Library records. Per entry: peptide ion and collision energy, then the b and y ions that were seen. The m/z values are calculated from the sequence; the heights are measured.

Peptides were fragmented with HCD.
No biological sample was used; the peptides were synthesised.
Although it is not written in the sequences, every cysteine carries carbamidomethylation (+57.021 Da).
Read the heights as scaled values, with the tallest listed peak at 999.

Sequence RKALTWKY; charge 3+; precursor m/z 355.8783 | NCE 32
143.105 40 b2²⁺
178.624 150 b3²⁺
182.081 669 y1
235.166 40 b4²⁺
285.203 490 b2
299.155 120 y4²⁺
310.176 999 y2
356.240 849 b3
442.777 120 b7²⁺
469.325 230 b4
496.255 150 y3
570.372 250 b5
597.303 130 y4
756.452 150 b6

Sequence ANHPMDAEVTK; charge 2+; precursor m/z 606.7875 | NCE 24
147.113 60 y1
186.087 20 b2
248.160 110 y2
323.146 609 b3
347.229 50 y3
445.718 50 y8²⁺
514.247 679 y9²⁺
533.735 20 b10²⁺
547.309 90 y5
551.240 10 b5
571.269 70 y10²⁺
662.336 20 y6
666.266 50 b6
737.304 10 b7
793.376 40 y7
866.346 70 b8
890.429 999 y8
965.415 100 b9
1027.488 40 y9
1066.462 40 b10

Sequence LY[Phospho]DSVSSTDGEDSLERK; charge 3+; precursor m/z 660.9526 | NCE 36
147.113 729 y1
303.214 320 y2
316.690 120 y5²⁺
357.121 809 b2
432.257 310 y3
467.235 290 y8²⁺
472.148 659 b3
524.749 60 y9²⁺
545.341 260 y4
559.180 629 b4
575.273 110 y10²⁺
618.789 90 y11²⁺
632.373 919 y5
658.248 100 b5
662.305 480 y12²⁺
747.400 959 y6
876.442 240 y7
933.464 999 y8
1048.491 739 y9
1149.538 360 y10
1236.570 270 y11
1323.602 380 y12

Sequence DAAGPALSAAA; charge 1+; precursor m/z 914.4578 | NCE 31
258.108 130 b3
315.130 250 b4
412.183 210 b5
432.245 120 y5
483.220 999 b6
596.304 859 b7
600.335 360 y7
657.357 260 y8
683.336 350 b8
754.373 290 b9
825.410 150 b10

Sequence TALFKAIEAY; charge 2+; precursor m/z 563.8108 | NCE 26
173.092 679 b2
182.081 999 y1
253.118 609 y2
286.176 300 b3
382.161 80 y3
473.274 330 b9²⁺
477.768 100 y8²⁺
561.340 70 b5
632.377 180 b6
694.377 250 y6
745.461 220 b7
841.445 569 y7
874.503 470 b8
945.540 440 b9
954.529 729 y8
1025.567 80 y9

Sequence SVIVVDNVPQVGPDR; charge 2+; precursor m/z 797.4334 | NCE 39
175.119 430 y1
187.108 919 b2
300.192 999 b3
384.704 20 y7²⁺
387.199 80 y3
399.260 240 b4
444.220 320 y4
498.329 20 b5
543.289 100 y5
671.347 30 y6
768.400 869 y7
867.468 100 y8
981.511 260 y9
1096.538 270 y10
1195.607 310 y11
1294.675 130 y12
1407.759 20 y13

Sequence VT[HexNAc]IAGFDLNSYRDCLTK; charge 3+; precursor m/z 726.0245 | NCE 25
147.113 60 y1
248.160 90 y2
521.275 110 y4
766.364 140 y12²⁺
794.875 729 y13²⁺
830.393 999 y14²⁺
886.935 919 y15²⁺
1156.542 40 y9
1269.626 60 y10
1384.653 60 y11

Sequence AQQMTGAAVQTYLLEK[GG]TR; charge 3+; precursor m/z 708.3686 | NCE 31
175.119 110 y1
200.103 809 b2
276.167 190 y2
328.162 460 b3
380.719 40 y5²⁺
437.261 40 y6²⁺
459.202 90 b4
518.305 370 y3
518.793 40 y7²⁺
560.250 130 b5
633.346 40 y9²⁺
647.347 849 y4
682.880 50 y10²⁺
688.308 110 b7
718.399 40 y11²⁺
753.917 30 y12²⁺
759.345 210 b8
760.431 999 y5
782.428 70 y13²⁺
832.952 120 y14²⁺
858.414 80 b9
873.515 799 y6
898.472 50 y15²⁺
962.501 70 y16²⁺
986.472 40 b10
1036.579 500 y7
1087.520 50 b11
1137.626 649 y8
1265.685 450 y9
1364.753 160 y10
1435.790 80 y11
1563.849 20 y13
1664.897 30 y14

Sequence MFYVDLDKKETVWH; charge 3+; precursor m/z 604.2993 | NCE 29
156.077 666 y1
279.116 323 b2
342.156 202 y2
400.208 10 y6²⁺
441.224 30 y3
442.180 91 b3
464.256 111 y7²⁺
521.769 30 y8²⁺
542.272 30 y4
578.311 101 y9²⁺
635.825 282 y10²⁺
671.315 50 y5
685.359 363 y11²⁺
766.891 999 y12²⁺
799.410 61 y6
840.425 434 y13²⁺
927.505 50 y7
1042.532 30 y8
1155.616 20 y9
1270.643 40 y10